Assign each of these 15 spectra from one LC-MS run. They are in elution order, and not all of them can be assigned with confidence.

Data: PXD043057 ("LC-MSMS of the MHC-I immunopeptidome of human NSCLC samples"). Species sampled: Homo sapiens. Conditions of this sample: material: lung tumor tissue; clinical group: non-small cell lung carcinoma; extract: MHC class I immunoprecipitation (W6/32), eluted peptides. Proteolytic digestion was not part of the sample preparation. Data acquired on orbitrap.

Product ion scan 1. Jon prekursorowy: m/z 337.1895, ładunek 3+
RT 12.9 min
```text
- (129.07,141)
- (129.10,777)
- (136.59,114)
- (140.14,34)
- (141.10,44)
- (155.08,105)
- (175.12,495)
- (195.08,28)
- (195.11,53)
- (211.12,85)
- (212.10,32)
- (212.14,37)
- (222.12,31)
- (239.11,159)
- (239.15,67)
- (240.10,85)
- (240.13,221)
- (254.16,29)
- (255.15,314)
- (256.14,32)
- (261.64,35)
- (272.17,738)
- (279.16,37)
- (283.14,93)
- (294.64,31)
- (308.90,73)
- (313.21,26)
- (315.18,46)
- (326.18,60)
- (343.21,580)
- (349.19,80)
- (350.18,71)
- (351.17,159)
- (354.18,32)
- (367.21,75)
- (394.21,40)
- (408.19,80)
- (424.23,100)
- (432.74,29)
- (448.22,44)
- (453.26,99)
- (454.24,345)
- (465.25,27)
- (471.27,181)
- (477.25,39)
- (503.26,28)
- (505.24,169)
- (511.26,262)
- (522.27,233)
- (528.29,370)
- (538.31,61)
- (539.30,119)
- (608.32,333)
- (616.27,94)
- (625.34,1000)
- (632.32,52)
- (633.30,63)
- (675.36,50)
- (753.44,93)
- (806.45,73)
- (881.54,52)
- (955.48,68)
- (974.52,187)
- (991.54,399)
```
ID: QQKPGQAPR
Match probability: 99%
Alternatives: none
Calculated mass: 1008.5465 Da
Precursor error: +0.2 ppm
Peak labels:
ion	m/z
y6	625.34
y2	272.17
y3	343.21
y1	175.12
y5	528.29
y4-NH3	454.24
y6-NH3	608.32
y2-NH3	255.15
y5-NH3	511.26
b5-NH3	522.27
y4	471.27
b2-H2O	239.11
b5	539.30
y2²⁺	136.59
int(PG)	155.08
y4-H2O	453.26
int(PGQ)	283.14
y7	753.44
b2-NH3	240.10
b3-H2O	367.21
y3-NH3	326.18
b5-NH3²⁺	261.64
int(PGQA)	354.18
y8-NH3²⁺	432.74
y2-H2O	254.16
b4-NH3	465.25

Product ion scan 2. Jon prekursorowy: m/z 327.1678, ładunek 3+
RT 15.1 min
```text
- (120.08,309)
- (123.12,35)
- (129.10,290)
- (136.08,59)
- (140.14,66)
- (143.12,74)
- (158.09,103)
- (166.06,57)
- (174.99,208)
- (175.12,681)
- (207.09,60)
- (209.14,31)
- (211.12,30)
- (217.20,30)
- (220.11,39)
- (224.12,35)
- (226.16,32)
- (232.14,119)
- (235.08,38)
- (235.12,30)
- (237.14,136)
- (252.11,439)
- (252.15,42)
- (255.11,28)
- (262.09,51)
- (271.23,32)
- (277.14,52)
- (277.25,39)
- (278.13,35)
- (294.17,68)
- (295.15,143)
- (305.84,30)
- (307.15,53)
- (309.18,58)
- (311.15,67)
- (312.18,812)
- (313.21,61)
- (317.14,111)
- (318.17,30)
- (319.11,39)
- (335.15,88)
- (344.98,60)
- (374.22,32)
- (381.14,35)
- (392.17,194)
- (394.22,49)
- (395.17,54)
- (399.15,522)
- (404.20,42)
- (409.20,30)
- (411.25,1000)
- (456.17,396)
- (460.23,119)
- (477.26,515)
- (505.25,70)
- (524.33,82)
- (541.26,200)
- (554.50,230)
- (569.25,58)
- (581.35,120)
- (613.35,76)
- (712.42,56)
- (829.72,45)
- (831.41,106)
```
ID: HNM(+15.99)GIVHR
Match probability: 99%
Alternatives: none
Calculated mass: 978.4818 Da
Precursor error: -0.2 ppm
Species: Homo sapiens
Peak labels:
ion	m/z
y3	411.25
y2	312.18
y1	175.12
b3	399.15
b2	252.11
b4	456.17
a5	541.26
b4-CH4SO	392.17
y2-NH3	295.15
int(VH)	237.14
y5	581.35
y1-NH3	158.09
b3-CH4SO	335.15
y4	524.33
b5-CH4SO	505.25
y2-H2O	294.17
b5	569.25
int(NM(+15.99))	262.09
y3-NH3	394.22
int(NM(+15.99)G)	319.11
b2-NH3	235.08
b3-H2O	381.14
a2	224.12
int(VH-CO)	209.14
precursor-CH4SO³⁺	305.84

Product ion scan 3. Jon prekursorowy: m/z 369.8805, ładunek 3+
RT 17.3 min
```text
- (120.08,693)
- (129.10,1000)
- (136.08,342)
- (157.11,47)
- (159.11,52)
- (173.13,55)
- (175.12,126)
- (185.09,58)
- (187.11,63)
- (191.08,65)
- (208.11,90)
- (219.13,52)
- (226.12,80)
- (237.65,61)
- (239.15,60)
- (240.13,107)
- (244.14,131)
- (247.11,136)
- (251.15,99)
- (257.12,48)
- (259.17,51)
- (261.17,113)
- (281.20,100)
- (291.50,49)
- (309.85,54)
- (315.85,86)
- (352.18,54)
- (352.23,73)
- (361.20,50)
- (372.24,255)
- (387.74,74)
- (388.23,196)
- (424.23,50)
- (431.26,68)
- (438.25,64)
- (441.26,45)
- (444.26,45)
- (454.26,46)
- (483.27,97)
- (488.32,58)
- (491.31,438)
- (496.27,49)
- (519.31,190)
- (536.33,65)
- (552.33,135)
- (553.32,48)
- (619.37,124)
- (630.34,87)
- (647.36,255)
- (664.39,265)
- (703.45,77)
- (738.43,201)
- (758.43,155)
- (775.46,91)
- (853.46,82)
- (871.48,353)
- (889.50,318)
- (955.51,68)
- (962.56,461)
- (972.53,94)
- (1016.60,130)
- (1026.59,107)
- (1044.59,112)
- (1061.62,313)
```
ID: RSKFQKNTV
Match probability: 99%
Alternatives: none
Calculated mass: 1106.6196 Da
Precursor error: +0.0 ppm
Species: Homo sapiens
Peak labels:
ion	m/z
F immonium	120.08
a4	491.31
b7	889.50
b3	372.24
b5	647.36
b6²⁺	388.23
b4	519.31
b6-NH3	758.43
b2	244.14
a5	619.37
b4-H2O²⁺	251.15
b6	775.46
b5-NH3	630.34
y2	219.13

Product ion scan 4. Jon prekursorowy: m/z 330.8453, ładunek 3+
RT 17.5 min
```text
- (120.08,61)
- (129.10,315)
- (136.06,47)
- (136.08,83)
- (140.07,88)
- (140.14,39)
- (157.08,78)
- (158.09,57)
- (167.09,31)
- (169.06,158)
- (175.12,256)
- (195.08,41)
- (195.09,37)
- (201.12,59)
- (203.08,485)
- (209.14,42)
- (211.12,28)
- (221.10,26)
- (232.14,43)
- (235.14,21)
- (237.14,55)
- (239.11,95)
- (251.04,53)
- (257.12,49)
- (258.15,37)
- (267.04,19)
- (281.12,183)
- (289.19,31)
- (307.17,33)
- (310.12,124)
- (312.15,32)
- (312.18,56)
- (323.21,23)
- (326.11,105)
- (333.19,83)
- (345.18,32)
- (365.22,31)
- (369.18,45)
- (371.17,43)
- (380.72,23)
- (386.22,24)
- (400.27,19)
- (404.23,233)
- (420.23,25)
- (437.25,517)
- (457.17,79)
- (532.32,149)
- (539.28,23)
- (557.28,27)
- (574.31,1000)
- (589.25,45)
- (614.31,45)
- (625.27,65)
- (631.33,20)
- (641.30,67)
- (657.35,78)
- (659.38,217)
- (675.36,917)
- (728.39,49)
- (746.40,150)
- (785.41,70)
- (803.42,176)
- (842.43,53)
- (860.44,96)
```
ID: ETDLKATGR
Match probability: 90%
Alternatives: none
Calculated mass: 989.5142 Da
Precursor error: -0.1 ppm
Species: Homo sapiens
Peak labels:
ion	m/z
y1	175.12
y4	404.23
y5	532.32
y3	333.19
y1-NH3	158.09
y2	232.14
y5-NH3²⁺	258.15
y4-H2O	386.22
y6²⁺	323.21
y7²⁺	380.72

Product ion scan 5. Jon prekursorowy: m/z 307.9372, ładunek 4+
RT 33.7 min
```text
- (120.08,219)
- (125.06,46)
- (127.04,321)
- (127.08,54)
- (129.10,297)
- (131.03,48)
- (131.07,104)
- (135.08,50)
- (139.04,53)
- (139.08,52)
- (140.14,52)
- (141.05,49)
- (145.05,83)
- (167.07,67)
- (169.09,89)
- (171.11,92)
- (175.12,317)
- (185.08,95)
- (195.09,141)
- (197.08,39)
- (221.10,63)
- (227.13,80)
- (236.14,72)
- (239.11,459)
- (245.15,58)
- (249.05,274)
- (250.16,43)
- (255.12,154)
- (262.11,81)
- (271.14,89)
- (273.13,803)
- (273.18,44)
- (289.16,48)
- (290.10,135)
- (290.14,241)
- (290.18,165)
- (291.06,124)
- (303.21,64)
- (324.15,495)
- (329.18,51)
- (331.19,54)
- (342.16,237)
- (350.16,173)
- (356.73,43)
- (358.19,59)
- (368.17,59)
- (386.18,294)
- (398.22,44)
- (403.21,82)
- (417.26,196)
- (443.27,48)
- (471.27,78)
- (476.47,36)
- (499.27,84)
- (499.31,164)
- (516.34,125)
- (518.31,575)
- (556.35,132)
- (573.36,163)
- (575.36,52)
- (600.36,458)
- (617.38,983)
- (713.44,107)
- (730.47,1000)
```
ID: HTFIITGRKR
Match probability: 99%
Alternatives: none
Calculated mass: 1227.7200 Da
Precursor error: -0.3 ppm
Species: Homo sapiens
Peak labels:
ion	m/z
y6	730.47
y5	617.38
b2	239.11
y5-NH3	600.36
y1	175.12
b3	386.18
F immonium	120.08
y4-NH3	499.31
y4	516.34
y6-NH3	713.44
b4	499.27
a4	471.27
y2	303.21
b2-H2O	221.10
a3	358.19
b3-H2O	368.17
int(TGRK)	443.27
y4-NH3²⁺	250.16
y6-H2O²⁺	356.73

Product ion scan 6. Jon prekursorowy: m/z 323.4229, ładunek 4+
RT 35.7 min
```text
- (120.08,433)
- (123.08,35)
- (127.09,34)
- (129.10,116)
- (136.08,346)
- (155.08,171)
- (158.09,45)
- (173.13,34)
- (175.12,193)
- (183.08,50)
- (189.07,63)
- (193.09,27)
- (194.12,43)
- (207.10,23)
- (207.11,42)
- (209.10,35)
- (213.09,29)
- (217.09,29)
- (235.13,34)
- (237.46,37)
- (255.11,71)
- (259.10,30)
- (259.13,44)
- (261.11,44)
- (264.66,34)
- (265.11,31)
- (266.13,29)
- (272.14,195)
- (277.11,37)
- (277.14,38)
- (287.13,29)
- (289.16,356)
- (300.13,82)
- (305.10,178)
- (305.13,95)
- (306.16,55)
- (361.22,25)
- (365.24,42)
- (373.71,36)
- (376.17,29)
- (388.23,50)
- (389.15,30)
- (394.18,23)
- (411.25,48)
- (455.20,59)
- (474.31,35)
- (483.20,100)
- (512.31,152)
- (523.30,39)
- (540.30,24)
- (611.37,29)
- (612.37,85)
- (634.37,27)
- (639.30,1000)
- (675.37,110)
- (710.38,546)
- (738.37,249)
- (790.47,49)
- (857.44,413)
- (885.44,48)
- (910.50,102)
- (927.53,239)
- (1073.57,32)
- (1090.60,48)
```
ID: EAYHRVFVNR
Match probability: 99%
Alternatives: none
Calculated mass: 1289.6629 Da
Precursor error: -0.3 ppm
Species: Homo sapiens
Peak labels:
ion	m/z
b5-H2O	639.30
F immonium	120.08
y2	289.16
Y immonium	136.08
b6-H2O	738.37
y7	927.53
y2-NH3	272.14
y1	175.12
y7-NH3	910.50
b4-H2O	483.20
y3	388.23
b2-H2O	183.08
y6	790.47
y8	1090.60
b7-H2O	885.44
y1-NH3	158.09
y8-NH3	1073.57
y5	634.37
int(HRVF)	540.30

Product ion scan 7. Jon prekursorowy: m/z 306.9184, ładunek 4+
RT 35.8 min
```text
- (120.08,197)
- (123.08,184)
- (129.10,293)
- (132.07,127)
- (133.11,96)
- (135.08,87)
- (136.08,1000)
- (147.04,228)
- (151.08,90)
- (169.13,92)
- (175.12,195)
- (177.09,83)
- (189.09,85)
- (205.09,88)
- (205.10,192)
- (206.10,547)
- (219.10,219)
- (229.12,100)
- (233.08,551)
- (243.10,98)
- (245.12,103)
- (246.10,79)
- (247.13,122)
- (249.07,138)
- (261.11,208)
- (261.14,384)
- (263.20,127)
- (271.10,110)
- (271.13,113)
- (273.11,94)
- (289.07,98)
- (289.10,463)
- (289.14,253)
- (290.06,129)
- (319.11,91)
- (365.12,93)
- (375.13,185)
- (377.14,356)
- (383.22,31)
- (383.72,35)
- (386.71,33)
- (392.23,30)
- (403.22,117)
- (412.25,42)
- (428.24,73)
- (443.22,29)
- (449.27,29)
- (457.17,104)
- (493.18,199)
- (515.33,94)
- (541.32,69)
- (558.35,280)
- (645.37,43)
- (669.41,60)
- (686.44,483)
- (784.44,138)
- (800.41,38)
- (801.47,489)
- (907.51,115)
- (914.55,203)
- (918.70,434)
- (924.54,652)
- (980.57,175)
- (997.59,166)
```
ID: YM(+15.99)LDKINRR
Match probability: 99%
Alternatives: none
Calculated mass: 1223.6445 Da
Precursor error: +0.0 ppm
Species: Homo sapiens
Peak labels:
ion	m/z
Y immonium	136.08
y6	801.47
y5	686.44
y4	558.35
y7	914.55
y1	175.12
y8-CH4SO	997.59
y6-NH3	784.44
y3-NH3	428.24
y4-NH3	541.32
y5-NH3	669.41
y6-H2O²⁺	392.23
y7-NH3²⁺	449.27

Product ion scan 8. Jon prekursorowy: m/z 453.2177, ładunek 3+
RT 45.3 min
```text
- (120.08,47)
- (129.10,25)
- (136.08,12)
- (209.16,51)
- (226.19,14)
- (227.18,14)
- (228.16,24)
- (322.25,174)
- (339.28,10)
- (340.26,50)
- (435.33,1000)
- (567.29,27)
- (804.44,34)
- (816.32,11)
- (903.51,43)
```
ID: QEFEEKSGRTF
Match probability: 60%
Alternatives: another sequence or form [40%]
Peak labels:
ion	m/z
F immonium	120.08
y5	567.29

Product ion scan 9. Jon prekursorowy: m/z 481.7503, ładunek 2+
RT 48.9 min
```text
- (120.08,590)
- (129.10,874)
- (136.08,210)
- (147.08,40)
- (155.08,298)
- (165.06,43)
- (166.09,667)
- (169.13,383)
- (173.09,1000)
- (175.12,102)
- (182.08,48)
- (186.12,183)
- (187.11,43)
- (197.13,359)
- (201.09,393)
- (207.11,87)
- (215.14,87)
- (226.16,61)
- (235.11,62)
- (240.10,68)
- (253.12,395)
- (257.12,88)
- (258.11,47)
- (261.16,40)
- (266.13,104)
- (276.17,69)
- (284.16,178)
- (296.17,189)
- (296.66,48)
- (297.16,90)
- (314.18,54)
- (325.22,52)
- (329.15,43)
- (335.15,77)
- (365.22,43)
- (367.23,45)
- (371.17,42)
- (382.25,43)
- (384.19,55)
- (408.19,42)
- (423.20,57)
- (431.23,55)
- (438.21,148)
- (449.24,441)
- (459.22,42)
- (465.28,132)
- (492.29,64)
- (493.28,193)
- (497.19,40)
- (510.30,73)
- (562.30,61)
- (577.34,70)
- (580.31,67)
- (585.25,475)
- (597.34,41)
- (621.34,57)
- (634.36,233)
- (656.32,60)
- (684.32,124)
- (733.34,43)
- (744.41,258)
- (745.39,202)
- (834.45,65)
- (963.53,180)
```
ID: AEQGKPVSF
Match probability: 99%
Alternatives: none
Calculated mass: 961.4869 Da
Precursor error: -0.9 ppm
Species: Homo sapiens
Peak labels:
ion	m/z
a2	173.09
y1	166.09
F immonium	120.08
y4	449.24
y2	253.12
b2	201.09
int(PV-CO)	169.13
int(PV)	197.13
y7-H2O	744.41
y6	634.36
y7-NH3	745.39
int(GK)	186.12
int(PVS)	284.16
b6-H2O²⁺	297.16
y5	577.34
int(EQ-H2O)	240.10
y2-H2O	235.11
int(KP)	226.16
y4-H2O	431.23
int(QGK)	314.18
int(KPV)	325.22
int(EQ)	258.11
int(VS)	187.11
int(GKPV)	382.25
b3	329.15

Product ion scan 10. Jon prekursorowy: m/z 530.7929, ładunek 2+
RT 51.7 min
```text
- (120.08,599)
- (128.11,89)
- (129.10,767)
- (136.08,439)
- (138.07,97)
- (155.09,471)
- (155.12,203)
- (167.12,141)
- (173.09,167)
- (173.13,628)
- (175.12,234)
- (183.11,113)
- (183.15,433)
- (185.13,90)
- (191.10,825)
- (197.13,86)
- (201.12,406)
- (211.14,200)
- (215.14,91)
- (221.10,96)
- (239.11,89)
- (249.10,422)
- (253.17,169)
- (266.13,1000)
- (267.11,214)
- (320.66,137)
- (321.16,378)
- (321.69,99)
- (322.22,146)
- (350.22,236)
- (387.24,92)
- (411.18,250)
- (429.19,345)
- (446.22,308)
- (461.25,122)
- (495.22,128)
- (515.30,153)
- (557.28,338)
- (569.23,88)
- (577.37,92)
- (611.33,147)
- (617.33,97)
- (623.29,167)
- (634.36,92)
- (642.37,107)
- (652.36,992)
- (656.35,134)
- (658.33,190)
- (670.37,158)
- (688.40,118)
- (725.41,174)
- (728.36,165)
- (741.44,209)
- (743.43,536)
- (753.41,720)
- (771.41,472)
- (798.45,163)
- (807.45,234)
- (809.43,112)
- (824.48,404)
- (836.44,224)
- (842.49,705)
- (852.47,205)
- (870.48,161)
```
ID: HQYKLTVTA
Match probability: 99%
Alternatives: none
Calculated mass: 1059.5713 Da
Precursor error: -0.0 ppm
Species: Homo sapiens
Peak labels:
ion	m/z
b2	266.13
b5-H2O	652.36
y2	191.10
b6-H2O	753.41
a7	842.49
a6	743.43
b6	771.41
Y immonium	136.08
b2-NH3	249.10
b3	429.19
b4	557.28
b3-H2O	411.18
b7-H2O	852.47
y2-H2O	173.09
b7	870.48
b5	670.37
a5	642.37

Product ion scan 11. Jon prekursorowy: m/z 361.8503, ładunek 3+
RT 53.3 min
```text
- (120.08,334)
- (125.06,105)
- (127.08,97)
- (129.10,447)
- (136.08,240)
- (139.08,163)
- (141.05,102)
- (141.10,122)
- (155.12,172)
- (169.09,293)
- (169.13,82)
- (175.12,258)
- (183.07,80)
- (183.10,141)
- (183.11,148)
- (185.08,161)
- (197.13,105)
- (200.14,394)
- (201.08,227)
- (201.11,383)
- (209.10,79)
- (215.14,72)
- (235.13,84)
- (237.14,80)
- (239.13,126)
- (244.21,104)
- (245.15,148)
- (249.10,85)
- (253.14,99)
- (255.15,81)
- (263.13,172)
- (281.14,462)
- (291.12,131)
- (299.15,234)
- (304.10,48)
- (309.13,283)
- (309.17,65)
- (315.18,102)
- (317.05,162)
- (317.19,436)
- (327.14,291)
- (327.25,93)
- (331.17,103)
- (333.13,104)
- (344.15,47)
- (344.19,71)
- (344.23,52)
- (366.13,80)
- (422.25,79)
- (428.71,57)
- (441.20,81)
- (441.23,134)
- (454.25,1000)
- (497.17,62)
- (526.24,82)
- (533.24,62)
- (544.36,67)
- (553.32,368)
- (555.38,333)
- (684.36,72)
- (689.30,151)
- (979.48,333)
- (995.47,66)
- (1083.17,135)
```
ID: NIGDMVHAAR
Match probability: 99%
Alternatives: none
Calculated mass: 1082.5291 Da
Precursor error: -0.0 ppm
Species: Homo sapiens
Peak labels:
ion	m/z
y4	454.25
y3	317.19
a2	200.14
y5	553.32
y1	175.12
y6	684.36
y8²⁺	428.71
int(GDM)	304.10

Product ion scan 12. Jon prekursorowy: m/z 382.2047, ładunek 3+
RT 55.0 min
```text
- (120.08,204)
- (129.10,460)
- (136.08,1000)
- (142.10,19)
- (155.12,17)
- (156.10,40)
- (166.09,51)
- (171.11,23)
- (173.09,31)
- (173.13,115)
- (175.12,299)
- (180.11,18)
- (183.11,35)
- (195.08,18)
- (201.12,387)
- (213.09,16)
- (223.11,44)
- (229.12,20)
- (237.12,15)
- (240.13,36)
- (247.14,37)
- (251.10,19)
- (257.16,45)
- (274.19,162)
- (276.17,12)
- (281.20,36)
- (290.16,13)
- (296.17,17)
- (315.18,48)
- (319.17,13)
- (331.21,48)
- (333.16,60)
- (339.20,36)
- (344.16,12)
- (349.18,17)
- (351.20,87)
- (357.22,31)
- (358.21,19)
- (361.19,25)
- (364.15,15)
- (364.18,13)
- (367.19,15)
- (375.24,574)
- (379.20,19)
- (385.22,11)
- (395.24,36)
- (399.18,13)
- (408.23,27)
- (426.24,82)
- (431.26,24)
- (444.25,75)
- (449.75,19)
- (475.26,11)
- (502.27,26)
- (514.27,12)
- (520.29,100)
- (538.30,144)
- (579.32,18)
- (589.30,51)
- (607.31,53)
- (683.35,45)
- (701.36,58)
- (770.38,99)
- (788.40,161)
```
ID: DIKSYYTVR
Match probability: 99%
Alternatives: none
Calculated mass: 1143.5924 Da
Precursor error: -0.1 ppm
Species: Homo sapiens
Peak labels:
ion	m/z
Y immonium	136.08
y3	375.24
a2	201.12
y1	175.12
y2	274.19
y6	788.40
y4	538.30
y4-H2O	520.29
b4-H2O	426.24
b4	444.25
y5	701.36
b5	607.31
b5-H2O	589.30
y5-H2O	683.35
y2-NH3	257.16
int(SY-CO)	223.11
b3-H2O	339.20
b3	357.22
int(KSY-H2O)	361.19
b2	229.12
int(SY)	251.10
int(KSY)	379.20
y3-NH3	358.21
y7-H2O²⁺	449.75
a5	579.32

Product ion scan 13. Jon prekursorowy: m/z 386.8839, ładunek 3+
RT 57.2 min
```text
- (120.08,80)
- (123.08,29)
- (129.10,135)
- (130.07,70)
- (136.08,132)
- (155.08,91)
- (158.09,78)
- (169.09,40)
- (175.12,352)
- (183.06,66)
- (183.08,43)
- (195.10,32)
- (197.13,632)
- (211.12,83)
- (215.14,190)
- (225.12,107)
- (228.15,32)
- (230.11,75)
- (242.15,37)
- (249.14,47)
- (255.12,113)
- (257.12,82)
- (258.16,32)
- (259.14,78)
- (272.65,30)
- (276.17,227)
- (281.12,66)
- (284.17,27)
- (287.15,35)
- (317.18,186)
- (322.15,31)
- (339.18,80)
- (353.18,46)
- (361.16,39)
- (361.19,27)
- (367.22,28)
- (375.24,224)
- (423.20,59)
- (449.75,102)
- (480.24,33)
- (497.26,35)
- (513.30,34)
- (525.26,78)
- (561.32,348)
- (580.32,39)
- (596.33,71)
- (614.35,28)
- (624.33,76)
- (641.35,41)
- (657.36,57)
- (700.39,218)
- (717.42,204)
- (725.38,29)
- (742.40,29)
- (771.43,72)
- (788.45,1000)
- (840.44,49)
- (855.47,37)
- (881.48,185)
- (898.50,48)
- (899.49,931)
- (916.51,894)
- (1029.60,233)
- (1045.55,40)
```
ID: ELQARWVTR
Match probability: 99%
Alternatives: none
Calculated mass: 1157.6305 Da
Precursor error: -0.6 ppm
Peak labels:
ion	m/z
y6	788.45
y7-NH3	899.49
y7	916.51
y1	175.12
y4	561.32
y8	1029.60
y2	276.17
y3	375.24
y5-NH3	700.39
y5	717.42
a2	215.14
b2-H2O	225.12
y7-H2O²⁺	449.75
y1-NH3	158.09
y2-NH3	259.14
y6-NH3	771.43
y7-H2O	898.50
b3-H2O	353.18
b5-H2O	580.32
int(LQ)	242.15
int(ARWV)	513.30
int(AR)	228.15
y2-H2O	258.16
y4-NH3²⁺	272.65

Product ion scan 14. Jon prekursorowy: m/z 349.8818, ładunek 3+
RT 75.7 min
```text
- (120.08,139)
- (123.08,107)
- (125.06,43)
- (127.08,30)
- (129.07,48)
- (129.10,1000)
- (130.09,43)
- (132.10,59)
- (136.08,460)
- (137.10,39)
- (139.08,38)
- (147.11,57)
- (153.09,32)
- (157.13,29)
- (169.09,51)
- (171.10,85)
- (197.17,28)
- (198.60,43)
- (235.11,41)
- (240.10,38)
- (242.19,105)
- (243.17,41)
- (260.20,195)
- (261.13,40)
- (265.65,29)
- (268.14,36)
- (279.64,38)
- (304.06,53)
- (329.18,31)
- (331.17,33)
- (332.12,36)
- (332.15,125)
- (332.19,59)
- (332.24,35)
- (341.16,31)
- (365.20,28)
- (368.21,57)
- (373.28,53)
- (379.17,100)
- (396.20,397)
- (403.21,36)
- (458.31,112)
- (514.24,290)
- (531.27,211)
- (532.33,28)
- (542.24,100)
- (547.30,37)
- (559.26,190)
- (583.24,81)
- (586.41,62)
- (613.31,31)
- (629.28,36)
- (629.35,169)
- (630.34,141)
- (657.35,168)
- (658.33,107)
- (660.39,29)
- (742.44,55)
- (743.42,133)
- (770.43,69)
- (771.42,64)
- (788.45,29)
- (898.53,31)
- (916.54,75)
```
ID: QQRYVLKI
Match probability: 90%
Alternatives: none
Calculated mass: 1046.6237 Da
Precursor error: -0.1 ppm
Species: Homo sapiens
Peak labels:
ion	m/z
Y immonium	136.08
b3-NH3	396.20
y2	260.20
b4-NH3	559.26
b5-H2O	657.35
b5-NH3	658.33
y2-H2O	242.19
b7	916.54
b6-H2O	770.43
b6-NH3	771.42
y1	132.10
y3	373.28
b3-NH3²⁺	198.60
y2-NH3	243.17
b4-H2O²⁺	279.64
b2-NH3	240.10
int(QRYV)	547.30
b7-H2O	898.53
b5-H2O²⁺	329.18
b6	788.45
int(RYVL)	532.33

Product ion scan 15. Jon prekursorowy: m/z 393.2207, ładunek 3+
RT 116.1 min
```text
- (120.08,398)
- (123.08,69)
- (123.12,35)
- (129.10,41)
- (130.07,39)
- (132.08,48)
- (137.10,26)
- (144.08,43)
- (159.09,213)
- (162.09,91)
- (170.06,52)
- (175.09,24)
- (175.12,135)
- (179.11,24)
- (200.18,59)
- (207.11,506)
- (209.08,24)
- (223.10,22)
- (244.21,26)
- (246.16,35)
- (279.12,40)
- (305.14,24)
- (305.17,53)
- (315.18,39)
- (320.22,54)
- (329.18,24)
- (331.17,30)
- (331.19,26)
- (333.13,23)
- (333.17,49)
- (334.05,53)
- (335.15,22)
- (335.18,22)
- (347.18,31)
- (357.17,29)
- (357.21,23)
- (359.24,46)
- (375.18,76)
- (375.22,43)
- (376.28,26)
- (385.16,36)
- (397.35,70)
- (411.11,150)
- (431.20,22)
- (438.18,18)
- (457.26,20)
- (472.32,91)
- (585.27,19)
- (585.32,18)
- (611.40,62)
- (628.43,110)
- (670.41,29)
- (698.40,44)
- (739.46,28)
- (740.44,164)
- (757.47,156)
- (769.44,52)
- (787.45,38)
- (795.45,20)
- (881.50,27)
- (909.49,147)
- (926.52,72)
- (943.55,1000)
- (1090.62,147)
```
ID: SFWERLLAR
Match probability: 99%
Alternatives: none
Calculated mass: 1176.6404 Da
Precursor error: -0.1 ppm
Species: Homo sapiens
Peak labels:
ion	m/z
y7	943.55
a2	207.11
F immonium	120.08
W immonium	159.09
y6-NH3	740.44
y6	757.47
y8	1090.62
y1	175.12
y5	628.43
y4	472.32
y7-NH3	926.52
y5-NH3	611.40
y3	359.24
y2	246.16
y6-H2O	739.46
int(WERL)	585.32